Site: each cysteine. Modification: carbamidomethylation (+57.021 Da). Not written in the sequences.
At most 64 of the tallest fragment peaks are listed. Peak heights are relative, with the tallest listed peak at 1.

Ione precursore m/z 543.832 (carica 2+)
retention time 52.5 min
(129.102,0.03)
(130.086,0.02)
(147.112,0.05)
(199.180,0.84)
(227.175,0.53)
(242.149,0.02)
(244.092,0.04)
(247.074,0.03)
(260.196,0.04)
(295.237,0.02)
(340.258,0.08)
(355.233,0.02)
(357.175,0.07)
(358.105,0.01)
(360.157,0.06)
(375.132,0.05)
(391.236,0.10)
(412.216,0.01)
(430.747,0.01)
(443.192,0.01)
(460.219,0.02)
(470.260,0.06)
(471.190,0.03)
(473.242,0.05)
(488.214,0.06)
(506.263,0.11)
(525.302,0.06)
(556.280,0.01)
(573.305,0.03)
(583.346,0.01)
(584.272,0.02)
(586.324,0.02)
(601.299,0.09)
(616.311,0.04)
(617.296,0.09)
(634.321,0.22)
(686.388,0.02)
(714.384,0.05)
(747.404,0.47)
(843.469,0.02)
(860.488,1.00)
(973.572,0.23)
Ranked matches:
#1 ILLLQDMLK, confident
Modifications: none
Formula: C50H91N11O13S
Explained intensity: 90%
Precursor neutral mass: 1085.649 Da
Peak assignments: 860.488 [y7] | 199.180 [a2] | 227.175 [b2] | 747.404 [y6] | 973.572 [y8] | 634.321 [y5] | 506.263 [y4] | 391.236 [y3] | 617.296 [y5-NH3] | 340.258 [b3] | 357.175 [LQD internal] | 488.214 [LQDM internal] | 470.260 [LLQD internal] | 360.157 [DML internal] | 375.132 [QDM internal] | 147.112 [y1] | 616.311 [y5-H2O] | 260.196 [y2] | 244.092 [QD internal] | 129.102 [y1-H2O] | 247.074 [DM internal] | 130.086 [y1-NH3] | 242.149 [LQ internal] | 355.233 [LLQ internal] | 843.469 [y7-NH3] | 430.747 [y7^2]

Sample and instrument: Sample species: Homo sapiens. Precursor fragmentation: HCD.